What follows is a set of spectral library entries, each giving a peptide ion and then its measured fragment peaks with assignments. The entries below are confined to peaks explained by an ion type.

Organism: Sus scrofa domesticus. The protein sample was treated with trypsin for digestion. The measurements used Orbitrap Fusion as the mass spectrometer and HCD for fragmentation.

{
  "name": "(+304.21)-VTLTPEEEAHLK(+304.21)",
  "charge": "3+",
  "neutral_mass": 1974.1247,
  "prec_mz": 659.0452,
  "ms2": [[110.072,11,"immonium H"],[199.108,12,"internal TP"],[209.104,13,"internal AH"],[215.140,11,"internal TL"],[223.156,11,"internal HL-CO"],[227.103,25,"internal PE"],[251.151,13,"internal HL"],[351.232,37,"y3^2"],[356.146,27,"internal PEE"],[376.286,12,"a1"],[404.277,84,"b1"],[451.315,100,"y1"],[485.189,16,"internal PEEE"],[487.314,21,"b2-H2O"],[505.325,34,"b2"],[564.398,77,"y2"],[600.398,13,"b3-H2O"],[618.409,41,"b3"],[628.842,28,"y8^2"],[701.452,65,"y3"],[719.457,66,"b4"],[772.496,15,"y4"],[945.559,11,"b6"],[1203.637,13,"b8"],[1256.675,21,"y8"],[1274.674,17,"b9"]]
}
Certainty: 0.99

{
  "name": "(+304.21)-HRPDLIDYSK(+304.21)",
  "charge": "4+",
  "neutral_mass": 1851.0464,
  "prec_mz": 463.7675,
  "ms2": [[136.076,70,"immonium Y"],[213.088,4,"internal PD"],[251.103,5,"internal YS"],[270.821,10,"b4^3"],[299.688,5,"b2^2"],[397.215,7,"b4-NH3^2"],[405.728,100,"b4^2"],[442.269,4,"b1"],[451.314,36,"y1"],[518.813,6,"b6^2"],[538.346,18,"y2"],[576.326,39,"b7^2"],[810.449,6,"b4"]]
}
Certainty: 0.99